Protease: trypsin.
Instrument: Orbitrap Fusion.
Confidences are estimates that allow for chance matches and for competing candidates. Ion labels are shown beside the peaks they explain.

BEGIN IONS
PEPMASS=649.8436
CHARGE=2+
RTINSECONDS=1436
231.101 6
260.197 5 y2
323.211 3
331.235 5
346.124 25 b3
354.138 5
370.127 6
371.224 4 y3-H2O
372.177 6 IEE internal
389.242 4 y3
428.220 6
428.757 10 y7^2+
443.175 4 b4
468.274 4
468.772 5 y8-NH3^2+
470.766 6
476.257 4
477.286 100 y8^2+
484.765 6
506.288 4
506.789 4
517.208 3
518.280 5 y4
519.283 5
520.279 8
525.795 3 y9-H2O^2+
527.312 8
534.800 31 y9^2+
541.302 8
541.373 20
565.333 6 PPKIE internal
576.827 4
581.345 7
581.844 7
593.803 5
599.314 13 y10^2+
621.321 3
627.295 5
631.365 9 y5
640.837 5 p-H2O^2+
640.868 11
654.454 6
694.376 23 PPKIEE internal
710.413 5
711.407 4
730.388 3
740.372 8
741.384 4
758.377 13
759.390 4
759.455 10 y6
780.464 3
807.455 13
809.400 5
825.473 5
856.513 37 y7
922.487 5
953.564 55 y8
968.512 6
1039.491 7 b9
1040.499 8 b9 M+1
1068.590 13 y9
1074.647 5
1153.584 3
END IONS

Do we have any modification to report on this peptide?
No modifications to list.

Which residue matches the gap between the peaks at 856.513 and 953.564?
Taking the difference yields 97.051, in agreement with proline (P), residue mass 97.053.

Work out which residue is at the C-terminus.
K, that is, lysine.

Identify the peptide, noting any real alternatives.
* TEDPPKIEELK, 0.99

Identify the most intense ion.
The peak at m/z 477.286 is the ion y8^2+, which here means the last 8 residues (PPKIEELK), charge 2+.

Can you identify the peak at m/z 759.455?
What appears at m/z 759.455 is y6, namely the last 6 residues (KIEELK), charge 1+.